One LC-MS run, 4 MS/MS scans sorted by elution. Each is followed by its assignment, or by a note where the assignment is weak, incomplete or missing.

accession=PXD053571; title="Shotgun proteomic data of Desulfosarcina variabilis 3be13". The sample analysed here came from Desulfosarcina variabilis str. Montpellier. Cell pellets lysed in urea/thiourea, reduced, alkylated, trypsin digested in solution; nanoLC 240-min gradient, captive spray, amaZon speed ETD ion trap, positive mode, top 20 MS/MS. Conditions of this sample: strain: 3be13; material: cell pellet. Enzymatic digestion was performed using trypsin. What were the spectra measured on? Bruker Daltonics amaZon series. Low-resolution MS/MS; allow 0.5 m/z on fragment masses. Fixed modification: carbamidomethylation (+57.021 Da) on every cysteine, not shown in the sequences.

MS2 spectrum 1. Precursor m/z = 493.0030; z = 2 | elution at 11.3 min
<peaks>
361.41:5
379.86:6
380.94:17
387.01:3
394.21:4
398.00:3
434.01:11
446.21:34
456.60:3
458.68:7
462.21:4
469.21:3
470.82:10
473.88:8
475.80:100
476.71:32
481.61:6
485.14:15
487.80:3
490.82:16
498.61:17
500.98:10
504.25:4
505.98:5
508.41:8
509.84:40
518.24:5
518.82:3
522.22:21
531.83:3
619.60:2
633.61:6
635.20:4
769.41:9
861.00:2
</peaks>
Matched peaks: no assignments
Ranked matches: none found

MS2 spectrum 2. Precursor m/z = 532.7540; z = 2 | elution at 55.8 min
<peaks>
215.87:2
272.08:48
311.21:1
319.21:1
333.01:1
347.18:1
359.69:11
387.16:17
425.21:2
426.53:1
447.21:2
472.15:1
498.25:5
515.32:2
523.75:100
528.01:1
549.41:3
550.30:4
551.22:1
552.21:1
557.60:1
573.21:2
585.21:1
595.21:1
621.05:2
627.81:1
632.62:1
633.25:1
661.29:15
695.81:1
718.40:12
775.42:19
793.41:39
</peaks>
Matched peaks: 272.08 -> y2, 387.16 -> y3, 550.30 -> y4, 718.40 -> y6, 359.69 -> y6 2+, 215.87 -> b2, 793.41 -> b7, 498.25 -> b5-NH3, 661.29 -> b6-NH3, 775.42 -> b7-H2O, 523.75 -> parent-H2O 2+, 551.22 -> y4 13C
Ranked matches:
#1 QSMPAYDPR, probability 90%

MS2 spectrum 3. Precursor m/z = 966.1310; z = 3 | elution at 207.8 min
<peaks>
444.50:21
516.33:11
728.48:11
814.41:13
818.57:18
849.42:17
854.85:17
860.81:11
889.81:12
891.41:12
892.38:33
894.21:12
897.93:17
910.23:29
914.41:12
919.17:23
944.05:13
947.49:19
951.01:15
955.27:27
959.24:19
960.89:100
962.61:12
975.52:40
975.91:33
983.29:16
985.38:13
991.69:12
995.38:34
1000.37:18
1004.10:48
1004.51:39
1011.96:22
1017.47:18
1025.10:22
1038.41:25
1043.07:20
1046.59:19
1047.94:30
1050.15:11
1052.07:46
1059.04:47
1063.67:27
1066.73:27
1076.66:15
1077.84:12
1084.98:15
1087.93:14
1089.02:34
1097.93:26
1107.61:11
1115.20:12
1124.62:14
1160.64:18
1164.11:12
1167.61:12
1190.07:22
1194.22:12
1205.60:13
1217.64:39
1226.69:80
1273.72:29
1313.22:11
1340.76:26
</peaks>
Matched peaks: no assignments
Ranked matches: none found

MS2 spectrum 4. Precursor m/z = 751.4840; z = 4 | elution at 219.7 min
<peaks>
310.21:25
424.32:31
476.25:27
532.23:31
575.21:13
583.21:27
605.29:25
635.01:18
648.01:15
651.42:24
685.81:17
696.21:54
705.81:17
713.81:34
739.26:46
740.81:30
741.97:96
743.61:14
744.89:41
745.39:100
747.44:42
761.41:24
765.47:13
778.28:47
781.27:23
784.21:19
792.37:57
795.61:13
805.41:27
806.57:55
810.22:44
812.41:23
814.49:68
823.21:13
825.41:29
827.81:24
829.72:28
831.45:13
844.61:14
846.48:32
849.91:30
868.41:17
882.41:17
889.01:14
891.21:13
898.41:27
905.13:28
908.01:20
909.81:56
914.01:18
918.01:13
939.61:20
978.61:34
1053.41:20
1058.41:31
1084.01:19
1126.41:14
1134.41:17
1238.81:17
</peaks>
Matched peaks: no assignments
Ranked matches: no confident match